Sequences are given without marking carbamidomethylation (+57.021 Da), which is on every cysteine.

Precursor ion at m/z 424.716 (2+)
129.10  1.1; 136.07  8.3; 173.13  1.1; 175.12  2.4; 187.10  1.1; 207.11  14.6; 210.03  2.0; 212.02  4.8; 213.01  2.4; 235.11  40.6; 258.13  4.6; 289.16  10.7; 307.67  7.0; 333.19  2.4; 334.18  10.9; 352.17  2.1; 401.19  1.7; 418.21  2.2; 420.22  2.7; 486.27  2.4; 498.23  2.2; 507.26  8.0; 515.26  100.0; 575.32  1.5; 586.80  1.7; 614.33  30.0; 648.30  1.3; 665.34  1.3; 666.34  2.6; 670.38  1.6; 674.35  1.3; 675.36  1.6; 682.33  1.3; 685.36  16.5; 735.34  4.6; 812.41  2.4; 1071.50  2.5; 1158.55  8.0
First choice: YAVPENR
Certainty: confident
Mods: none
Calculated mass: 847.4188 Da
Matched intensity: 79%
Backbone bonds with an ion: 5 of 6
Interpreted peaks: Y immonium at 136.07 | a2 at 207.11 | b2 at 235.11 | y4++ at 258.13 | y2 at 289.16 | y5++ at 307.67 | b3 at 334.18 | y3 at 418.21 | y4-NH3 at 498.23 | y4 at 515.26 | y5 at 614.33 | y6 at 685.36

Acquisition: Sample origin: Sus scrofa domesticus. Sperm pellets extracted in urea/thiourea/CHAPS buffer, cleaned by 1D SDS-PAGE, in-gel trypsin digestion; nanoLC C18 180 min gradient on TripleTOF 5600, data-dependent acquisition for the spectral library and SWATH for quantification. Experimental condition: material: spermatozoa. The peptides result from digestion with trypsin. Instrument = TripleTOF 5600.